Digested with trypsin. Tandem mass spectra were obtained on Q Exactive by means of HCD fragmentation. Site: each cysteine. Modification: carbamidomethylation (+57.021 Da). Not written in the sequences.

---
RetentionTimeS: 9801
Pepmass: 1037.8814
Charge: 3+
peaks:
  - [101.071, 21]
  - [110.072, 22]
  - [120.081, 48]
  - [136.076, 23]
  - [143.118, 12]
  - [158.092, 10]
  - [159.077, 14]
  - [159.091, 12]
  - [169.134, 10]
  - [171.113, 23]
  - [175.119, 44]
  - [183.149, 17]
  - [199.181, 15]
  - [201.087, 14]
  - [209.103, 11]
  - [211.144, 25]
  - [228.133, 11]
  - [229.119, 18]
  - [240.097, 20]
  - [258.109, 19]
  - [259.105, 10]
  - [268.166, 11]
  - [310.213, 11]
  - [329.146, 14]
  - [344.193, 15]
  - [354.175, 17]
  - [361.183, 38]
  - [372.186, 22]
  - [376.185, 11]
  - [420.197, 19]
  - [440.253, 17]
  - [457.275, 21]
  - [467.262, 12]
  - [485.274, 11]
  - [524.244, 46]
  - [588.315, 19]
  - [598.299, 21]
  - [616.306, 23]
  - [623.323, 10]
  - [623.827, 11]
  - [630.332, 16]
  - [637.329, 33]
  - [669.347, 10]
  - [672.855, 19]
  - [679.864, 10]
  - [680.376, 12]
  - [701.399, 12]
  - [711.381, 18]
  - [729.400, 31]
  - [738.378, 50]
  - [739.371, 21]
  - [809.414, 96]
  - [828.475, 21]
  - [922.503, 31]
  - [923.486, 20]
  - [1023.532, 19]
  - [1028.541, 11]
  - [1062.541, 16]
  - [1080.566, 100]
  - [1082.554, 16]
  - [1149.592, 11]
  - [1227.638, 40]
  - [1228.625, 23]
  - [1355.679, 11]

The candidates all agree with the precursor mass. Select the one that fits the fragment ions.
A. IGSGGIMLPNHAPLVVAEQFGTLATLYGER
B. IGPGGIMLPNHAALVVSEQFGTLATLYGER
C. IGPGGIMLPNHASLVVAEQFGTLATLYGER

Option A. Series b and y, matched ions: 18 for A, 13 for B and 16 for C.

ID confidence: 0.98
Fragment matches: 1080.566 y10; 809.414 y7; 738.378 y6; 120.081 immonium F; 524.244 y4; 175.119 y1; 1227.638 y11; 361.183 y3; 637.329 y5; 729.400 b8; 922.503 y8; 211.144 internal LP; 616.306 b7; 1228.625 b13-17; 171.113 b2; 136.076 immonium Y; 372.186 b5; 110.072 immonium H; 101.071 immonium Q; 457.275 a6; 598.299 b7-18; 240.097 internal EQ-18; 420.197 internal PNHA; 1023.532 y9; 588.315 a7; 258.109 internal EQ; 711.381 b8-18; 354.175 b5-18; 183.149 internal LP-28; 630.332 internal PNHAPL; 344.193 a5; 201.087 internal AE; 329.146 internal AEQ; 159.077 internal GT; 143.118 a2; 701.399 a8; 467.262 b6-18; 310.213 internal PLV; 228.133 internal GGI; 209.103 internal HA; 485.274 b6; 1355.679 y12; 623.827 b13(2+) M+1; 259.105 internal GSGG; 623.323 b13(2+); 158.092 y1-17; 669.347 y12-18(2+); 679.864 b14(2+)